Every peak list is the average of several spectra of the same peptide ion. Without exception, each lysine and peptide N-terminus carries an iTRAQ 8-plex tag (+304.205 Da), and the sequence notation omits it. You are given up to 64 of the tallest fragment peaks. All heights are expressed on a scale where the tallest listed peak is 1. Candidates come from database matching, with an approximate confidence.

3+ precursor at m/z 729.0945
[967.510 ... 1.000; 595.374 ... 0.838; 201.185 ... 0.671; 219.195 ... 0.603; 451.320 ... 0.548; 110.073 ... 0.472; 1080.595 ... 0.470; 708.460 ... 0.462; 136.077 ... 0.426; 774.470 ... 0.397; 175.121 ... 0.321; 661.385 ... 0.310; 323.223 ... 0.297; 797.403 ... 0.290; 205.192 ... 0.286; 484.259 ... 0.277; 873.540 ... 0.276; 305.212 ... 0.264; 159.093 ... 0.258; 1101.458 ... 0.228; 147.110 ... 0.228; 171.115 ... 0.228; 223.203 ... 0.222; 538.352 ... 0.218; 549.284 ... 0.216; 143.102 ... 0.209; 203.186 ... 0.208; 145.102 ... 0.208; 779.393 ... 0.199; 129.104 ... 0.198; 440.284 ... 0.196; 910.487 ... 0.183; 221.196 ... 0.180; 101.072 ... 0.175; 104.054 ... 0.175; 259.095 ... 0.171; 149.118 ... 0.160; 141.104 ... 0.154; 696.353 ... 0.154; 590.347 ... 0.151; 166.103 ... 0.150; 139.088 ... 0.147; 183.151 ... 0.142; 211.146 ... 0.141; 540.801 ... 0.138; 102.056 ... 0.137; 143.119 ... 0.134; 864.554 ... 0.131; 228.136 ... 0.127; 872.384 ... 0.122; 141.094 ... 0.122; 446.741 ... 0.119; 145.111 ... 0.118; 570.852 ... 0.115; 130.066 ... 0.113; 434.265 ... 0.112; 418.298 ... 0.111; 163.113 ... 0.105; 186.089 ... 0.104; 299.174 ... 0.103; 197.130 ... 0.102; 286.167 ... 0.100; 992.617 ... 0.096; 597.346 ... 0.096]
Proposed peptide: EDFTIGILGAGVLGSK 99%
Modifications: only the fixed ones
Formula: C85[13C]14H165N23[15N]2O29
Monoisotopic mass: 2184.2615 Da
Share of listed intensity explained: 36%
Taxon: Escherichia coli
Assigned peaks: 102.06: immonium E, 186.09: internal GAG, 228.14: internal AGV, 299.17: internal LGAG, 305.21: whole tag, 451.32: y1, 538.35: y2, 549.28: b2, 595.37: y3, 696.35: b3, 708.46: y4, 779.39: b4-H2O, 797.40: b4, 864.55: y6, 910.49: b5, 967.51: b6, 992.62: y8, 1080.60: b7

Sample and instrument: organism=Escherichia coli. Fragmentation: HCD.